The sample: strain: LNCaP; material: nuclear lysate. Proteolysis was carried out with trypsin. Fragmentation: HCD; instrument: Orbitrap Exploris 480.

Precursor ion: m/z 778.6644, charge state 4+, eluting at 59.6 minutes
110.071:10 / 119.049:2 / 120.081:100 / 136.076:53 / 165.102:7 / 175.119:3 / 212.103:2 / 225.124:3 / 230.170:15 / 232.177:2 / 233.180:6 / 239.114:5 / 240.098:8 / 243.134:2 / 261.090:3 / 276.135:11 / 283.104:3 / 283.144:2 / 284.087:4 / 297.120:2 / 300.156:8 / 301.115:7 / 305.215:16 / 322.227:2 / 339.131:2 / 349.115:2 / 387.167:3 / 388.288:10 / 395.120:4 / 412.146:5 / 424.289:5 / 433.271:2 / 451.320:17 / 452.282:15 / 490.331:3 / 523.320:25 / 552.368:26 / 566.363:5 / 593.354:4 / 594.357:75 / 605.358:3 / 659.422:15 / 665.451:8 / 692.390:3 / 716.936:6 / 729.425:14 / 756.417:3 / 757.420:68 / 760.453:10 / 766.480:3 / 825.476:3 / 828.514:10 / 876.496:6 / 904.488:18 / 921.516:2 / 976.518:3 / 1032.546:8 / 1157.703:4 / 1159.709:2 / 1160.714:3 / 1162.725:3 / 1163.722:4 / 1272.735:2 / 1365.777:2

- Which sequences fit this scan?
  [TMTpro]-FAAYFQQGDMESN[Deamidated]GK[TMTpro]YITK[TMTpro] (99%)

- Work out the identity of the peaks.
  y1 (451.320) | y2 (552.368) | y3 (665.451) | y4 (828.514) | y6^2+ (659.422) | y7^2+ (716.936) | y8^2+ (760.453) | y12^2+ (976.518) | b1 (452.282) | b2 (523.320) | b3 (594.357) | b4 (757.420) | b5 (904.488) | b6 (1032.546) | a1 (424.289) | a3 (566.363) | a4 (729.425) | a5 (876.496) | internal ME (261.090) | internal FQ (276.135) | internal QGD (301.115) | internal GK[TMTpro] (490.331) | internal N[Deamidated]GK[TMTpro] (605.358) | internal SN[Deamidated]GK[TMTpro] (692.390) | internal GK[TMTpro]YI (766.480) | imm(F) (120.081) | imm(Y) (136.076) | cleaved tag (305.215)

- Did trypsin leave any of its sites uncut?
  Cleavage was missed after K15, for a total of 1.

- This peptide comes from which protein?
  Glucose-6-phosphate isomerase (GPI, P06744), residues 348 to 366.

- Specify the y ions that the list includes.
  y1, y2, y3, y4, y6, y7, y8 and y12.

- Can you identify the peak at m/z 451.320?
  m/z 451.320: y1, the last residue (K), charge 1+.